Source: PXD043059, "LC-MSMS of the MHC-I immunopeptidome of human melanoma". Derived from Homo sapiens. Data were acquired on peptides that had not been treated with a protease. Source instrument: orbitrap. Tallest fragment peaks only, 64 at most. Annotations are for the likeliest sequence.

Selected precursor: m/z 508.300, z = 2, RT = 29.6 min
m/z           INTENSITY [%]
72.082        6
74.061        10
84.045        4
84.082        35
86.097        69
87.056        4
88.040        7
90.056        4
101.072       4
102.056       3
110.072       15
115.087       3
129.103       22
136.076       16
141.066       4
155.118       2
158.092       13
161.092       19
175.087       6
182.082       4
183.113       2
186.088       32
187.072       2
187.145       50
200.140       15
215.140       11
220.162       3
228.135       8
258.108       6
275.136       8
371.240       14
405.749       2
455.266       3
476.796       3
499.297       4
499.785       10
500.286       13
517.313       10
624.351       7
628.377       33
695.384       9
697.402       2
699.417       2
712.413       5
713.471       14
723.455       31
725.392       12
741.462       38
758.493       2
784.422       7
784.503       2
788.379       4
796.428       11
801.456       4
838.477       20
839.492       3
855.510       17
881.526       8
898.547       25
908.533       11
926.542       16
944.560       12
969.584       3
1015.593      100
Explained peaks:
mz,ion
90.056,y1
161.092,y2
275.136,y3
801.456,y7
215.140,b2
371.240,b3
500.286,b4
628.377,b5
741.462,b6
855.510,b7
926.542,b8
258.108,y3-17
784.422,y7-17
723.455,b6-18
838.477,b7-17
908.533,b8-18
455.266,b8-17^2+
74.061,a1
187.145,a2
713.471,a6
898.547,a8
499.297,p-18^2+
499.785,p-17^2+
1015.593,p
158.092,internal-NA-28
186.088,internal-NA
200.140,internal-IN-28
228.135,internal-IN
84.045,immonium E-18
84.082,immonium K-17
86.097,immonium L/I
87.056,immonium N
102.056,immonium E
Possible peptides: {"TIREKINAA": "confident, 99%"}
Modified residues: none | Elemental formula: C43H78N14O14 | Theoretical neutral mass: 1014.5822 Da | Share of listed intensity explained: 77% | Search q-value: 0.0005 | From protein: CDK5 regulatory subunit-associated protein 3 (CDK5RAP3, Q96JB5) | Protein positions: 36-44 | Measured neutral mass: 1014.585 Da | Residues the ladder does not order: T1-I2